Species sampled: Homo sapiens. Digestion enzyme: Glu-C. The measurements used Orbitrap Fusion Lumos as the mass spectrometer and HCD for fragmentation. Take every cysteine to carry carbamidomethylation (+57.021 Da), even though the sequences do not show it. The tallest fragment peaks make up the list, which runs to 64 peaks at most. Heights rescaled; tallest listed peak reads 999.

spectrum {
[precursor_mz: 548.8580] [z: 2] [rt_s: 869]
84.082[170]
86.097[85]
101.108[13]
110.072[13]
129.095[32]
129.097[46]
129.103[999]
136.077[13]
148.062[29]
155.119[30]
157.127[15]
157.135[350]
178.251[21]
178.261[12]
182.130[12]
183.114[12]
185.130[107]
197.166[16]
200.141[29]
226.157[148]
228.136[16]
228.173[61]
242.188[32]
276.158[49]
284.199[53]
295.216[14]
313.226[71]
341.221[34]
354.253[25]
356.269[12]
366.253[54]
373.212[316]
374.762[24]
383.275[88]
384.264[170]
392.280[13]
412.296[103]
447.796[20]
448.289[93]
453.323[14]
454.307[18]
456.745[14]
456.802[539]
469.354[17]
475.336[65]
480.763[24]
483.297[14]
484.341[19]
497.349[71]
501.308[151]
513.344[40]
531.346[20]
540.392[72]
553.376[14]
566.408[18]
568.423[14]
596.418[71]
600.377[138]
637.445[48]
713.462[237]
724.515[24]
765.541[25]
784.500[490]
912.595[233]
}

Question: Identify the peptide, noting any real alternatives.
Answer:
1) AIKALVKPKE: high, 99%

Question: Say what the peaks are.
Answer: y1 at 148.06, y2 at 276.16, y3 at 373.21, y4 at 501.31, y5 at 600.38, y6 at 713.46, y7 at 784.50, y8 at 912.60, y8^2 at 456.80, y9^2 at 513.34, b2 at 185.13, b3 at 313.23, b4 at 384.26, b5 at 497.35, b6 at 596.42, b7 at 724.52, b9^2 at 475.34, y4-18 at 483.30, y8-18^2 at 447.80, y8-17^2 at 448.29, b3-18 at 295.22, b4-18 at 366.25, a2 at 157.14, a4 at 356.27, a5 at 469.35, a6 at 568.42, internal KA at 200.14, internal KP at 226.16, internal VK at 228.17, internal IK at 242.19, internal ALV at 284.20, internal KPK at 354.25, internal KALV at 412.30, internal VKPK at 453.32, Imm-K-17 at 84.08, Imm-L/I at 86.10, Imm-K at 101.11

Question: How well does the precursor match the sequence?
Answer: By calculation the m/z is 548.8581, which means an error of -0.1 ppm.